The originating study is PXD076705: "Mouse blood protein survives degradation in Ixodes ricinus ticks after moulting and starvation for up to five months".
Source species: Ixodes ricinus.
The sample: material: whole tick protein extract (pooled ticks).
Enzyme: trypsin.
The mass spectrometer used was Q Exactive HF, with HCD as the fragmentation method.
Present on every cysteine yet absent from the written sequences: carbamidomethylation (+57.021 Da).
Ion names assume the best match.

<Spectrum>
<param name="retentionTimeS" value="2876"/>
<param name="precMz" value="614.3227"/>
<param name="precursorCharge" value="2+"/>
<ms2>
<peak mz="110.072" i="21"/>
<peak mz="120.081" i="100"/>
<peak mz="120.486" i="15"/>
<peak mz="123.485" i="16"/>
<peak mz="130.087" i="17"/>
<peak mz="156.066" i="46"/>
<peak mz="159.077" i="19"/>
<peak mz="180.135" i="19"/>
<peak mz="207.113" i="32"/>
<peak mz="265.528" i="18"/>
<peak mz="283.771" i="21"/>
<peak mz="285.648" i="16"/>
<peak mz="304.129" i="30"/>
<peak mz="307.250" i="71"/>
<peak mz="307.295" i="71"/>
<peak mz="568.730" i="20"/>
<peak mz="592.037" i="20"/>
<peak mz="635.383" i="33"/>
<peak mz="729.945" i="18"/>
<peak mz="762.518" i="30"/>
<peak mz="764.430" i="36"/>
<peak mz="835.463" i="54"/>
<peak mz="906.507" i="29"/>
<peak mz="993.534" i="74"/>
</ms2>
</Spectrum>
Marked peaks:
m/z 120.081: imm(F)
m/z 159.077: int. SA
m/z 207.113: a2
m/z 304.129: b3-H2O
m/z 635.383: y5
m/z 764.430: y6
m/z 835.463: y7
m/z 906.507: y8
m/z 993.534: y9
Suggested sequence: FSSAAESILFR
Conf.: very high
Other possibilities: none close
PTMs: none | Precursor neutral mass: 1226.631 Da